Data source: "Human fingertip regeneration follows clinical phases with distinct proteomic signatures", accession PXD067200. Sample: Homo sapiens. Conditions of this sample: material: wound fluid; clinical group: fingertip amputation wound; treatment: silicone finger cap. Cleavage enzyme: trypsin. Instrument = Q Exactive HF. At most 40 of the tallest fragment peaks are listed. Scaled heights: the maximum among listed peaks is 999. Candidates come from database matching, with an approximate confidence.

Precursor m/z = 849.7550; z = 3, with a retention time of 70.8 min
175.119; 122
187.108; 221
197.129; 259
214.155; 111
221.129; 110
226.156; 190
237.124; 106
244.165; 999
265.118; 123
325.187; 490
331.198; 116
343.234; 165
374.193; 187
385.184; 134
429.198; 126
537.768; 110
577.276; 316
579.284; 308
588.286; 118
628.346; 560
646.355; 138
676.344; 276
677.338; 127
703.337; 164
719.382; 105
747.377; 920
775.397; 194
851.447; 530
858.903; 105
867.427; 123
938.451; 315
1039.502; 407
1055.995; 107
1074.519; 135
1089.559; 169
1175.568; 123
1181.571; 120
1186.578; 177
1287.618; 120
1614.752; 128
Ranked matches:
#1 SVPPSASHVAPTETFTYEW(ox)TVPK [tentative]
Neutral mass: 2546.243 Da
Fragment assignments: 244.165 -> y(2) | 343.234 -> y(3) | 646.355 -> y(5) | 775.397 -> y(6) | 938.451 -> y(7) | 1039.502 -> y(8) | 1186.578 -> y(9) | 1287.618 -> y(10) | 1614.752 -> y(13) | 187.108 -> b(2) | 226.156 -> y(2)-H2O | 628.346 -> y(5)-H2O | 429.198 -> int PTET | 577.276 -> int PPSASH | 579.284 -> int PSASHV